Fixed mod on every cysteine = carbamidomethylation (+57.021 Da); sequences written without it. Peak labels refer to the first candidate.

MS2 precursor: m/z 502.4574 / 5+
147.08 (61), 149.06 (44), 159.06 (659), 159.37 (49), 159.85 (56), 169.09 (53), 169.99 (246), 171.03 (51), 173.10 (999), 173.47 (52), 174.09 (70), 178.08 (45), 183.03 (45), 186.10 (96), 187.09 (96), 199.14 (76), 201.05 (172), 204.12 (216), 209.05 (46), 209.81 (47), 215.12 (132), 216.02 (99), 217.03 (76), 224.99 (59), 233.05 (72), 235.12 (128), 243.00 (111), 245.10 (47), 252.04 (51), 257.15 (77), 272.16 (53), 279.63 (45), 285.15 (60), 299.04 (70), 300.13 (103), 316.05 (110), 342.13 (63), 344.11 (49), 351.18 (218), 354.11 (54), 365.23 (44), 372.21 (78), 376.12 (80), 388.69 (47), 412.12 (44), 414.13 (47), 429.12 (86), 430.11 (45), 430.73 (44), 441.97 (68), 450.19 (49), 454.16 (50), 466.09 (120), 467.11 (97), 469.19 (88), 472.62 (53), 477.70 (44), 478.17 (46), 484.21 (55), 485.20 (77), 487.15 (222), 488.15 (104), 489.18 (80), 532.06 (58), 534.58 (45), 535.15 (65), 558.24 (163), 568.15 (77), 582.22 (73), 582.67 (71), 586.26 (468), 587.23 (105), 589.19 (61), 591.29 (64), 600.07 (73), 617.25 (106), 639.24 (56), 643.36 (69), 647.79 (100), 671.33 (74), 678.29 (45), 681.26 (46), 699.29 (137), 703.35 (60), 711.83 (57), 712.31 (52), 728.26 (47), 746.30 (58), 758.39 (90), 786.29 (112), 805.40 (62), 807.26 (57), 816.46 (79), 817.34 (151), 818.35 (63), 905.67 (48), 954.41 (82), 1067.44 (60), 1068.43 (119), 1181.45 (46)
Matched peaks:
- 147.08: y1+ +K
- 204.12: y2+ +G
- 351.18: y3+ +F
- 617.25: y5+ +EH
- 746.30: y6+ +Q(deam)
- 817.34: y7+ +A
- 954.41: y8+ +H
- 1068.43: y9+ +N
- 647.79: y11++ +LL
- 805.40: y13++ +WE
- 201.05: b2+ +TV
- 786.29: b8+
- 186.10: y2-H2O+
- 728.26: y6-H2O+
- 183.03: b2-H2O+
- 173.10: a2+
- 758.39: a8+
- 159.06: immonium W
- 818.35: y7+ isotope
Interpretation: TVGGKEDVIWELLNHAQ(deam)EHFGK, probability 0.90

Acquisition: The proteins were cleaved with trypsin. MS2 fragmentation method: HCD. The fragment scans are low resolution (about ±0.5 m/z).